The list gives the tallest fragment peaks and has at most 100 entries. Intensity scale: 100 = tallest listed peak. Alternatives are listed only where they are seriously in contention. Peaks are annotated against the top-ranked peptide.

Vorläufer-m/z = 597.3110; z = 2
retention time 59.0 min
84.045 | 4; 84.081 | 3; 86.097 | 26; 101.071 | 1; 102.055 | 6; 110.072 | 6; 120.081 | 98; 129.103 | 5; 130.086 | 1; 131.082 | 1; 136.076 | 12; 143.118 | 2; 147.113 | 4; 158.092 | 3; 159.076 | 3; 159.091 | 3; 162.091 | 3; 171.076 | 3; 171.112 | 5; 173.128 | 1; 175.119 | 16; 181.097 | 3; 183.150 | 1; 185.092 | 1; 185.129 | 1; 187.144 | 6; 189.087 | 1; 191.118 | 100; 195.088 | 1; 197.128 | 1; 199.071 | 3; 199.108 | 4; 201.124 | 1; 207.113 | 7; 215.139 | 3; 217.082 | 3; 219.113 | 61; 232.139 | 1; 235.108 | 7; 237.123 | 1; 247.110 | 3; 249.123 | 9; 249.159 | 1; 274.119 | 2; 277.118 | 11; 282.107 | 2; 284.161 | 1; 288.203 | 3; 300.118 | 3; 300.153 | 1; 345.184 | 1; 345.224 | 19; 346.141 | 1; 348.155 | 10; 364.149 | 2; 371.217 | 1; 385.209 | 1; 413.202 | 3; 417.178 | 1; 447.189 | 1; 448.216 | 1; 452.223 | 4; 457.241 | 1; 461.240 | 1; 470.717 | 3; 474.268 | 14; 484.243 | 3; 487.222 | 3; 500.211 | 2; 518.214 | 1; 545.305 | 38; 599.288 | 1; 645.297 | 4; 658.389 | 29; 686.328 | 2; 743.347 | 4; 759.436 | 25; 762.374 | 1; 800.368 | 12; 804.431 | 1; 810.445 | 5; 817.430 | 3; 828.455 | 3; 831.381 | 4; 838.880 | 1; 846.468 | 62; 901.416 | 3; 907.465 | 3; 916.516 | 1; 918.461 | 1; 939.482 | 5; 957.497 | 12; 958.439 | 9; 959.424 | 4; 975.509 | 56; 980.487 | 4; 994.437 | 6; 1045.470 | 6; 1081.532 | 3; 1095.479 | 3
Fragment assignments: {"175.12": "y1", "288.20": "y2", "345.22": "y3", "474.27": "y4", "545.31": "y5", "658.39": "y6", "759.44": "y7", "846.47": "y8", "975.51": "y9", "219.11": "b2", "348.16": "b3", "158.09": "y1-NH3", "457.24": "y4-NH3", "371.22": "y7-H2O(2+)", "828.46": "y8-H2O", "957.50": "y9-H2O", "417.18": "b4-H2O", "831.38": "b8-H2O", "191.12": "a2", "143.12": "internal GI-CO", "171.08": "internal ST-H2O", "171.11": "internal GI", "185.13": "internal LA", "187.14": "internal TL-CO", "189.09": "internal ST", "197.13": "internal TL-H2O", "199.07": "internal ES-H2O", "215.14": "internal TL", "217.08": "internal ES", "249.12": "internal FE-CO", "277.12": "internal FE", "300.15": "internal EGI", "346.14": "internal FES-H2O", "364.15": "internal FES", "84.05": "immonium E-H2O", "86.10": "immonium L/I", "102.06": "immonium E", "120.08": "immonium F"}
Candidate: AFESTLAEGIR
Confidence in the match: 0.99
PTMs: none
Molecular formula: C52H84N14O18
Mass error: -1.1 ppm
Cleavages seen: 9 of 10
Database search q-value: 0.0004
Precursor neutral mass: 1192.607 Da
Stretches of unproven order: A1-F2

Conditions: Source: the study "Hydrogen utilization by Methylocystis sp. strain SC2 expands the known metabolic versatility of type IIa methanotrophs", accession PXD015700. Sampled organism(s): Methylocystis hydrogenophila. Conditions of this sample: strain: SC2; material: cells. Peptides were produced with trypsin as the protease. Data were collected on Q Exactive.